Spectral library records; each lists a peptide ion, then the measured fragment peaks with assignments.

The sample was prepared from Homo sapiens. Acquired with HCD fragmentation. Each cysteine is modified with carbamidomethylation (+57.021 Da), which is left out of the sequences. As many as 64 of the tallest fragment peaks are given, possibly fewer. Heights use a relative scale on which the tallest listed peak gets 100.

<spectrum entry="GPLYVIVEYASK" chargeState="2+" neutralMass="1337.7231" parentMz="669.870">
<MZ>110.072 120.081 127.087 129.102 136.076 147.113 155.082 155.093 175.119 183.149 199.181 211.144 213.160 234.145 235.144 240.171 250.155 263.140 268.166 273.127 277.153 305.182 318.145 322.214 339.239 342.203 359.027 361.025 376.224 386.207 392.183 392.994 403.236 429.088 431.230 457.283 468.242 485.275 496.989 502.302 530.294 548.295 597.286 601.338 604.331 615.375 628.267 628.765 635.856 637.270 643.374 652.322 660.361 661.333 696.353 773.438 809.443 901.524 904.800 908.511 1071.573 1114.631 1164.007 1184.666</MZ>
<i>7 8 51 21 22 8 89 6 10 8 11 11 5 21 6 21 5 6 60 7 6 18 10 5 5 9 7 8 6 18 7 7 33 6 17 5 42 6 8 9 20 5 27 6 5 5 21 22 6 21 7 6 8 6 56 8 100 6 6 83 59 17 7 8</i>
<ann>"" "" "a2" "y1-H2O" "immonium Y" "y1" "b2" "" "" "PL-CO internal" "" "PL internal" "VI internal" "y2" "YV-CO internal" "a3" "b3-H2O" "YV internal" "b3" "" "LY internal" "y3" "" "" "" "IVE internal" "" "" "LYV internal" "" "VEY internal" "" "a4" "" "b4" "" "y4" "" "" "a5" "b5" "" "y5" "" "" "" "" "" "" "" "b6" "" "" "" "y6" "" "y7" "" "" "y8" "y9" "" "" "y10"</ann>
</spectrum>
P(correct): 0.99

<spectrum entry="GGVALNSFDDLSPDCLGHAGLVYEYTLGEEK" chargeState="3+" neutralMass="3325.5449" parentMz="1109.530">
<MZ>257.160 269.798 276.155 277.049 277.153 285.155 296.196 299.170 304.707 353.219 370.244 376.192 382.170 390.238 398.239 443.249 462.215 463.226 467.262 483.299 575.300 628.338 676.347 719.369 760.371 833.411 839.408 921.447 922.464 1076.003 1091.517 1119.524 1131.513 1176.062 1176.559 1225.606 1226.128 1230.574 1233.567 1234.078 1254.629 1291.083 1291.591 1347.619 1364.634 1365.112 1399.610 1400.699 1408.122 1408.636 1440.695 1457.146 1465.160 1471.729 1521.692 1557.729 1608.769 1665.802 3293.156</MZ>
<i>29 7 15 7 9 76 7 13 7 9 51 12 9 12 33 9 28 8 9 8 15 17 13 8 7 9 10 12 10 100 9 74 48 18 33 15 11 11 17 35 17 12 55 10 29 67 10 25 33 73 11 17 38 29 17 10 11 14 11</i>
<ann>"a4" "" "y2" "" "" "b4" "" "ALN internal" "" "" "a5" "" "" "" "b5" "" "y4" "" "" "" "y5" "" "y6" "" "" "y15²⁺" "y7" "" "" "y19²⁺" "" "y20²⁺" "y9" "y21²⁺" "b12" "" "" "y10" "y22²⁺" "y22²⁺ M+1" "" "y23²⁺" "" "" "y24²⁺" "" "y25-NH3²⁺" "y12" "y25²⁺" "" "" "" "y26²⁺" "y13" "y27²⁺" "" "y14" "y15" ""</ann>
</spectrum>
P(correct): 0.90

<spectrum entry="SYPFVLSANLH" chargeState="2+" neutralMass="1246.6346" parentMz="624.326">
<MZ>110.072 120.081 129.103 136.076 147.112 156.077 157.134 160.076 175.119 178.087 183.150 185.129 217.134 223.108 243.135 245.129 251.103 262.156 269.162 273.121 284.011 316.204 330.147 344.198 348.157 358.212 368.195 383.205 386.205 429.288 454.242 457.283 471.993 474.286 477.212 478.222 490.273 492.796 495.228 499.280 523.269 541.275 544.320 566.300 576.283 594.297 598.357 603.325 636.347 637.335 654.359 689.372 712.376 716.411 735.420 736.405 753.429 768.432 774.435 825.455 842.486 900.499 984.576 997.552</MZ>
<i>15 8 2 12 3 38 9 5 6 7 3 8 76 82 2 100 15 3 9 3 5 4 4 56 5 2 2 11 6 8 15 15 2 5 8 4 3 4 3 65 2 63 4 3 8 4 3 10 6 3 76 3 3 12 4 2 73 6 6 2 7 20 5 31</i>
<ann>"immonium H" "immonium F" "" "immonium Y" "" "y1" "" "" "" "" "" "" "PF-CO internal" "a2" "" "PF internal" "b2" "" "y2" "SAN internal" "" "" "b3-H2O" "PFV internal" "b3" "" "" "y3" "LSAN internal" "" "y4" "PFVL internal" "" "" "b4-H2O" "" "y9-H2O²⁺" "" "b4" "y9²⁺" "y5-H2O" "y5" "" "a5" "b5-H2O" "b5" "" "" "y6-H2O" "y6-NH3" "y6" "b6-H2O" "" "" "y7-H2O" "y7-NH3" "y7" "" "" "" "" "y8" "" "y9"</ann>
</spectrum>
P(correct): 0.99